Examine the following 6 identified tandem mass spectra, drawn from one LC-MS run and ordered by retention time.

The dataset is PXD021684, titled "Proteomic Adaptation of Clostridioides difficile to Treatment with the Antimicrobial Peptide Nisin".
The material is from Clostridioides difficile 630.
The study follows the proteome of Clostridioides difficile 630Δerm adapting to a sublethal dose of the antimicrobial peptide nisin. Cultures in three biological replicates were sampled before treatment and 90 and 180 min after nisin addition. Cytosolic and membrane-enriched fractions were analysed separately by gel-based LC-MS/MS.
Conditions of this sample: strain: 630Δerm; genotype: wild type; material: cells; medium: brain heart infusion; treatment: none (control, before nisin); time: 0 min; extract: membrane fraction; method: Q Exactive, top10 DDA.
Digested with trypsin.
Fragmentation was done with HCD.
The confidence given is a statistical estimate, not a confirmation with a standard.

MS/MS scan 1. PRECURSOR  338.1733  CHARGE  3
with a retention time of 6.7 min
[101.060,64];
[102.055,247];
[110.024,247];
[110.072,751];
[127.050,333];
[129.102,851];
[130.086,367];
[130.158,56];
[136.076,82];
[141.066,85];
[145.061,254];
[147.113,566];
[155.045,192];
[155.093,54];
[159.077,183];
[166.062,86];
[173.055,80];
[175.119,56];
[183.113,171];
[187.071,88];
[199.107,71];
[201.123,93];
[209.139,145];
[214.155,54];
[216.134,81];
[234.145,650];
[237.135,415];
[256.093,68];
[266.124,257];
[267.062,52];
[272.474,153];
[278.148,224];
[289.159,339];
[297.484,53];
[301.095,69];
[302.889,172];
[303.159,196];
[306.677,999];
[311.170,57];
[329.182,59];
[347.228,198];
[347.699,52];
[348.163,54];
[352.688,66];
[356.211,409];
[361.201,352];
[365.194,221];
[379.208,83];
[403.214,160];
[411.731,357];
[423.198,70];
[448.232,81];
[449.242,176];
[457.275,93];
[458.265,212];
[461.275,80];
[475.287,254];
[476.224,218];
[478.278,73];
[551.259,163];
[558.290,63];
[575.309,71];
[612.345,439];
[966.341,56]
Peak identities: 147.113 y1, 234.145 y2, 347.228 y3, 475.287 y4, 612.345 y5, 306.677 y5++, 356.211 y6++, 449.242 y8++, 173.055 b2, 129.102 y1-H2O, 130.086 y1-NH3, 216.134 y2-H2O, 457.275 y4-H2O, 458.265 y4-NH3, 347.699 y6-NH3++, 411.731 y7-H2O++, 155.045 b2-H2O, 145.061 a2, 159.077 internal GE-CO, 183.113 internal IS-H2O, 187.071 internal GE, 201.123 internal IS, 209.139 internal VH-CO, 237.135 internal VH, 266.124 internal HQ, 311.170 internal QIS-H2O, 329.182 internal QIS, 365.194 internal VHQ, 379.208 internal HQI, 423.198 internal GEVH, 478.278 internal VHQI, 102.055 imm E, 110.072 imm H
What it could be:
* DGEVHQISK (high)
Modifications: none
Matched intensity: 70%
Measured neutral mass: 1011.498 Da

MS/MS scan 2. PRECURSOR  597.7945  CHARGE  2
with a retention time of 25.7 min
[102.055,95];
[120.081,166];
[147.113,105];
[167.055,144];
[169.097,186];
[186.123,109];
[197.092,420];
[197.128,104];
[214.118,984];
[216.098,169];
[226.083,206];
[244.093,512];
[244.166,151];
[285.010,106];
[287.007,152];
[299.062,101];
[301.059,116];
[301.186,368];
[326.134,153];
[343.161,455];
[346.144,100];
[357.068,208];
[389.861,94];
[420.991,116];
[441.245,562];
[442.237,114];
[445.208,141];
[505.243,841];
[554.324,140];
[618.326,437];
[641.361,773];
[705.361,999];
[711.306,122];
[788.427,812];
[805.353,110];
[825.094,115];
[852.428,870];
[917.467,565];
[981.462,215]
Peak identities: 147.113 y1, 244.166 y2, 301.186 y3, 505.243 y5, 618.326 y6, 705.361 y7, 852.428 y8, 981.462 y9, 214.118 b2, 343.161 b3, 441.245 y5-CH4SO, 641.361 y7-CH4SO, 788.427 y8-CH4SO, 917.467 y9-CH4SO, 197.092 b2-NH3, 326.134 b3-NH3, 186.123 a2, 216.098 internal NE-CO, 226.083 internal NE-H2O, 244.093 internal NE, 102.055 imm E, 120.081 imm F
What it could be:
* VNEFSIGM[Oxidation]GPK (high)
Modifications: oxidation on M8
Matched intensity: 82%
Measured neutral mass: 1193.574 Da

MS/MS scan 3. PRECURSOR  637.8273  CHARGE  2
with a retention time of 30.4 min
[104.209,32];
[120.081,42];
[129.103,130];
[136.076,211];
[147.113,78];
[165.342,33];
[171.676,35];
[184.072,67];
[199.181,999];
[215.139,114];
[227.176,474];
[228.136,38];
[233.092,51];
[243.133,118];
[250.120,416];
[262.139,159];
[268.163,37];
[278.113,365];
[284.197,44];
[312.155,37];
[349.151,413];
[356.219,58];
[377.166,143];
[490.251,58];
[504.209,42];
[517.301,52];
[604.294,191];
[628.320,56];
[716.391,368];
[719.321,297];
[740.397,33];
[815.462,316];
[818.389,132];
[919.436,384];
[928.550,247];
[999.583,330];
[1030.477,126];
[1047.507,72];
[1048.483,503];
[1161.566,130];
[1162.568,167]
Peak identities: 147.113 y1, 919.436 y8, 1048.483 y9, 1161.566 y10, 227.176 b2, 356.219 b3, 129.103 y1-H2O, 1030.477 y9-H2O, 199.181 a2, 1162.568 y10 iso1
What it could be:
* LIEDDKLDEGK (fairly high)
Modifications: none
Matched intensity: 40%
Measured neutral mass: 1273.640 Da

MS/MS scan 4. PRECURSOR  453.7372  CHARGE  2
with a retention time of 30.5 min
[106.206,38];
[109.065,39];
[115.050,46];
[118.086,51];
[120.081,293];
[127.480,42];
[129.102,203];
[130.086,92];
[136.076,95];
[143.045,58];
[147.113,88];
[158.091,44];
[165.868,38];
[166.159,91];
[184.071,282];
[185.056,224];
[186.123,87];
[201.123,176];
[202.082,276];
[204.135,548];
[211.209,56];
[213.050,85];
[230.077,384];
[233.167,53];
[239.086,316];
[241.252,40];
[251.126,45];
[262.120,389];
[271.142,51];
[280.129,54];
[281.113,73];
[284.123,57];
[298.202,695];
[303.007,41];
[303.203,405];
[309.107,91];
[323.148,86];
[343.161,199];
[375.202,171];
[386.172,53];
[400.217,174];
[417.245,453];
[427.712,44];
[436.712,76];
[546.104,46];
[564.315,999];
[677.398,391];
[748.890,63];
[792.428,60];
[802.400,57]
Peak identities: 147.113 y1, 204.135 y2, 303.203 y3, 417.245 y4, 564.315 y5, 677.398 y6, 792.428 y7, 230.077 b2, 343.161 b3, 129.102 y1-H2O, 130.086 y1-NH3, 186.123 y2-H2O, 400.217 y4-NH3, 213.050 b2-NH3, 202.082 a2, 262.120 internal FN, 271.142 internal NVG, 375.202 internal LFN, 120.081 imm F
What it could be:
* NDLFNVGK (high)
Modifications: none
Matched intensity: 63%
Measured neutral mass: 905.460 Da

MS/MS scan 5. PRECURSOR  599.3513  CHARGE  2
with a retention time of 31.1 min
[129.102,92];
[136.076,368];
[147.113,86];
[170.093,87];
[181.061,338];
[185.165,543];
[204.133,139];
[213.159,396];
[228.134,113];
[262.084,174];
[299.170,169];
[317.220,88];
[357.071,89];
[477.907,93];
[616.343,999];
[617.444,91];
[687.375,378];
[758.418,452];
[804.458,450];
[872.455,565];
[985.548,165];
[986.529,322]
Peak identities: 616.343 y6, 687.375 y7, 758.418 y8, 872.455 y9, 985.548 y10, 213.159 b2, 185.165 a2, 228.134 internal IN, 299.170 internal INA
What it could be:
* LVINAAPSISGR (fairly high)
Modifications: none
Matched intensity: 61%
Measured neutral mass: 1196.688 Da

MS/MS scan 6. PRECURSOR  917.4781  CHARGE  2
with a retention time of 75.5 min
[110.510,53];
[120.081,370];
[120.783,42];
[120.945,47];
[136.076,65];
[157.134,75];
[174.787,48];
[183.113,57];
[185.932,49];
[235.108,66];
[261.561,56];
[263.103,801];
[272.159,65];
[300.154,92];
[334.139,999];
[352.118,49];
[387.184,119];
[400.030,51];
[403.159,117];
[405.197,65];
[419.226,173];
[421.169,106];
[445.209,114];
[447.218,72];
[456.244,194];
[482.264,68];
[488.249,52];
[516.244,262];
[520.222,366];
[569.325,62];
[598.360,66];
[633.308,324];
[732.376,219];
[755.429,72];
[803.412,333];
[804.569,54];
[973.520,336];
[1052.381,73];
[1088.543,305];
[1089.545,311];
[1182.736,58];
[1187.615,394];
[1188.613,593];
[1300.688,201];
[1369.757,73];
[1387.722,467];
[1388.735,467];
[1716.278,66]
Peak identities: 405.197 y3, 520.222 y4, 633.308 y5, 732.376 y6, 803.412 y7, 973.520 y9, 1088.543 y10, 1187.615 y11, 1300.688 y12, 1387.722 y13, 263.103 b2, 334.139 b3, 447.218 b4, 387.184 y3-H2O, 516.244 b5-H2O, 235.108 a2, 419.226 a4, 272.159 internal AIS, 300.154 internal DAI, 120.081 imm F, 1089.545 y10 iso1, 1388.735 y13 iso1
What it could be:
* FDAISIVDGIAVIDEEK (high)
Modifications: none
Matched intensity: 74%
Measured neutral mass: 1832.942 Da